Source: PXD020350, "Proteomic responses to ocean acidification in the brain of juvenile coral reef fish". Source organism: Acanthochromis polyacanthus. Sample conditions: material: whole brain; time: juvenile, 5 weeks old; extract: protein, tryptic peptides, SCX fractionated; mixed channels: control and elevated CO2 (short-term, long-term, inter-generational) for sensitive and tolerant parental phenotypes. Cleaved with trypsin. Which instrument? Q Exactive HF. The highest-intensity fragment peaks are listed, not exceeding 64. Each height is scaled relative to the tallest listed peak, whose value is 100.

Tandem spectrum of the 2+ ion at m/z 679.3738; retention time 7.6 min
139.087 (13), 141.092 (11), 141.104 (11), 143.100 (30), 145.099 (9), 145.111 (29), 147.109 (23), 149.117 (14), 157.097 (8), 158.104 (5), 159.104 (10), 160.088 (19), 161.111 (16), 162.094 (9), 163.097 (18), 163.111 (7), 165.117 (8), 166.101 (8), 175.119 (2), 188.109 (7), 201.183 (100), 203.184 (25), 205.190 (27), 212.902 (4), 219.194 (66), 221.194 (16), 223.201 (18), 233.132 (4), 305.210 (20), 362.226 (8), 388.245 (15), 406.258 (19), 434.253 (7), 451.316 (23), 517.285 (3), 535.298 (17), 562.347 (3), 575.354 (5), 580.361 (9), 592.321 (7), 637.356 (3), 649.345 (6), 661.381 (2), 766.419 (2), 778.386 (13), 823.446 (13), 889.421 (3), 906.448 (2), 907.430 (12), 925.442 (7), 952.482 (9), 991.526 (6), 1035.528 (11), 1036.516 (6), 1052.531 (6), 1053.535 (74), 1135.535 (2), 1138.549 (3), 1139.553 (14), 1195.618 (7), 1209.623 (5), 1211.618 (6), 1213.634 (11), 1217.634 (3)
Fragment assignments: 451.316 [y1] | 305.210 [tag ion] | 406.258 [b1] | 535.298 [b2] | 823.446 [y5] | 778.386 [b5] | 907.430 [b6] | 952.482 [y6] | 580.361 [y2] | 592.321 [b3] | 649.345 [b4] | 562.347 [y2-18] | 517.285 [b2-18] | 889.421 [b6-18] | 766.419 [y4]
Peptide candidates:
1. (itraq8)-TEGGEEK(itraq8) (prob. 0.99)
PTMs: an iTRAQ 8-plex tag on the N-terminus and an iTRAQ 8-plex tag on K7 | Calculated mass: 1356.7346 Da | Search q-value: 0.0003 | From protein: Si:ch211-137a8.4 (A0A3Q1GQ58) | Organism: Acanthochromis polyacanthus | Precursor neutral mass: 1356.733 Da | Order not fixed by the main ion series: none